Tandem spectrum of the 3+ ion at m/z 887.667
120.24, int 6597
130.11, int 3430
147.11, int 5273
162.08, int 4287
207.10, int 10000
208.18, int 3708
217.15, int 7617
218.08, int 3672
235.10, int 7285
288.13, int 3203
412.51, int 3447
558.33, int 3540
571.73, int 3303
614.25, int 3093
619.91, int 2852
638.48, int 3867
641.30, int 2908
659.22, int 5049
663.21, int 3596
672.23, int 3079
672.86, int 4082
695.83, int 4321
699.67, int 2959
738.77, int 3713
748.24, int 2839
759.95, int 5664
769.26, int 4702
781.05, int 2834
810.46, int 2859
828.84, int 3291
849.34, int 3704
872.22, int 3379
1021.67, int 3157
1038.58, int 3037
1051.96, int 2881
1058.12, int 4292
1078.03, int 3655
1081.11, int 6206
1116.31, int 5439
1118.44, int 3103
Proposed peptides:
- FSAGSGSESHTESSRS[Phospho]DDEDS[Phospho]QAK: 35%
- FSAGSGSESHTESS[Phospho]RSDDEDS[Phospho]QAK: 30%
- FSAGSGSESHTES[Phospho]SRSDDEDS[Phospho]QAK: 5%
Localization is not certain.
Observed mass: 2659.979 Da
Assignments (first sequence): y1 +K (147.11) | y7 (872.22) | y11(2+) (699.67) | y18(2+) (1078.03) | b2 +FS (235.10) | b9 (810.46) | y6-H3PO4 (659.22) | b3-H2O (288.13) | a2 (207.10) | y16-H2O(3+) or y16-NH3(3+) (641.30) | immonium F (120.24)

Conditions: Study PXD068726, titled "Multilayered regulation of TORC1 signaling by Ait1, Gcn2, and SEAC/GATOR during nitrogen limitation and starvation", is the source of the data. The sample under study is from Saccharomyces cerevisiae. The peptides come from proteins digested with trypsin. Data were collected on Orbitrap Fusion Lumos. MS2 resolution: low (0.5 m/z tolerance).